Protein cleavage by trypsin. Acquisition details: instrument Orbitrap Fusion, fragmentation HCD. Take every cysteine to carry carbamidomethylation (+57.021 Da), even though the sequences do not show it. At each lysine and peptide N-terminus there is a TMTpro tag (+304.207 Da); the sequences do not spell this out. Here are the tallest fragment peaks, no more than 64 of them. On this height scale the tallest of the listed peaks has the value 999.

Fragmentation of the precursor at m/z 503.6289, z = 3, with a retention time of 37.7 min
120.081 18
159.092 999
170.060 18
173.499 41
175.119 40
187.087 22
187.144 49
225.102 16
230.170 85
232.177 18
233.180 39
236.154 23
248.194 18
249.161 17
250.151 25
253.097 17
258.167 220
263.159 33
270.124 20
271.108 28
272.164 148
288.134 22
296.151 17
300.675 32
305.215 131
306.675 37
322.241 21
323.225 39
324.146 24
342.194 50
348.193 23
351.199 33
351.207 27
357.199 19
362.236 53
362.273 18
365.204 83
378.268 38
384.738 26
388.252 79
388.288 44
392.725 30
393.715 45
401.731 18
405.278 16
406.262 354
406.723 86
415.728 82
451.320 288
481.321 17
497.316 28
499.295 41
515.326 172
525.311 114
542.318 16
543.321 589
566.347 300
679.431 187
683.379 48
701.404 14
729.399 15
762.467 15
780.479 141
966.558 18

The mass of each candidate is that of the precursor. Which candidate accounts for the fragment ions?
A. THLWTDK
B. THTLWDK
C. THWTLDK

Option C: THWTLDK.

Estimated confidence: 99%
Marked peaks: 159.092 is Imm-W, 263.159 is b_2-H2O++, 270.124 is internal WT-H2O, 272.164 is b_2++, 288.134 is internal WT, 296.151 is internal HW-CO, 305.215 is intact tag, 324.146 is internal HW, 365.204 is b_3++, 378.268 is a_1, 406.262 is b_1, 406.723 is b_4-H2O++, 415.728 is b_4++, 451.320 is y_1, 515.326 is a_2, 525.311 is b_2-H2O, 543.321 is b_2, 566.347 is y_2, 679.431 is y_3, 701.404 is a_3, 729.399 is b_3, 762.467 is y_4-H2O, 780.479 is y_4, 966.558 is y_5